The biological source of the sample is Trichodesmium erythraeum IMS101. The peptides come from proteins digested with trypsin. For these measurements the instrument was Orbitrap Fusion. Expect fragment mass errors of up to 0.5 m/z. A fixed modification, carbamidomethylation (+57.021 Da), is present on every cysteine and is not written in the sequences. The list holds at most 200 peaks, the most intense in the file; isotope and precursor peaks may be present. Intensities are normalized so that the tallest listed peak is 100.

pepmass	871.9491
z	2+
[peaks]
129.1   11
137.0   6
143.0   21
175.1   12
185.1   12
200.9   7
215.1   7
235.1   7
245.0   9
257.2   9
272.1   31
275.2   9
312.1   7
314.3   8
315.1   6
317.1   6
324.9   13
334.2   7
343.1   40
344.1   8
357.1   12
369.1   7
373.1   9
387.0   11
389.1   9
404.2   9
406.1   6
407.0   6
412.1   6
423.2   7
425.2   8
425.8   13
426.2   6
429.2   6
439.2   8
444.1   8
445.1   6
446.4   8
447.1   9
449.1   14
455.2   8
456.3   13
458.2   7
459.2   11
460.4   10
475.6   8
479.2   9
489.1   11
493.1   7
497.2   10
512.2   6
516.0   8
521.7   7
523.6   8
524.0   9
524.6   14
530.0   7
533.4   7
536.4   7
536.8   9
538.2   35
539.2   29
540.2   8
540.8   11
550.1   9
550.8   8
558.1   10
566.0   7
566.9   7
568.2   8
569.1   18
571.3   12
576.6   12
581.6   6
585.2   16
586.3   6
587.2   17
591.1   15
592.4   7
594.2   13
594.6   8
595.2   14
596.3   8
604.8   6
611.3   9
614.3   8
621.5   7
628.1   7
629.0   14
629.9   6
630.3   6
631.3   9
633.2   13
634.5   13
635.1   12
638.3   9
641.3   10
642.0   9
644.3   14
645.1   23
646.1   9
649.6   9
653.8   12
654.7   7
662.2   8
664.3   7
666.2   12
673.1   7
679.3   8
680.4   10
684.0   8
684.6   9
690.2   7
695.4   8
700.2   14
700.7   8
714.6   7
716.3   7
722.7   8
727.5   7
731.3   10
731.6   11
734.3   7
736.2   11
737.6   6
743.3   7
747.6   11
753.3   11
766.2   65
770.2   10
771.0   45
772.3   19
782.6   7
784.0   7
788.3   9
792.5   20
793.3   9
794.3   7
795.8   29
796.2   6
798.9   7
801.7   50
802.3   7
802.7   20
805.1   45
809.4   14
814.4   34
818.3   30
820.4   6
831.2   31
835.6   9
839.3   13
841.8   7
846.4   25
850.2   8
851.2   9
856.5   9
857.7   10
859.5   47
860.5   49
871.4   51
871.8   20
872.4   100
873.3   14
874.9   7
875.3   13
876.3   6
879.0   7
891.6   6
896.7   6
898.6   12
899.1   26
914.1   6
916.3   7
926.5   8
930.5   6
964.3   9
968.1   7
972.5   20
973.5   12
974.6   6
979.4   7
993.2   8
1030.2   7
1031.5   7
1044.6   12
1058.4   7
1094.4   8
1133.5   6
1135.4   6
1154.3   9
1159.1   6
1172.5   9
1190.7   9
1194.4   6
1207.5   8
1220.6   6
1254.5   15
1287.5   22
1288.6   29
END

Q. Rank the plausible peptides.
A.
- AAEAIDEALGGNGDALKK | near certain

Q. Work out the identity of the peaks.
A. 143.0 (b2) | 272.1 (b3) | 275.2 (y2) | 343.1 (b4) | 456.3 (b5) | 459.2 (y4) | 571.3 (b6) | 631.3 (y6) | 700.2 (b7) | 743.3 (a8) | 753.3 (b8-H2O) | 802.3 (y8) | 859.5 (y9) | 972.5 (y10) | 973.5 (y10 iso1) | 1172.5 (y12) | 1287.5 (y13)

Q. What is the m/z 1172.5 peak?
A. mz=1172.5; ion=y12; description=the last 12 residues (EALGGNGDALKK), charge 1+

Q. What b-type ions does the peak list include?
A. b2, b3, b4, b5, b6 and b7.

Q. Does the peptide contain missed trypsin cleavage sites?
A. 1, on the C-terminal side of K17.

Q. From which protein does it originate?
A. Geranylgeranyl reductase (Tery_3777, Q10Y50), residues 280 to 297.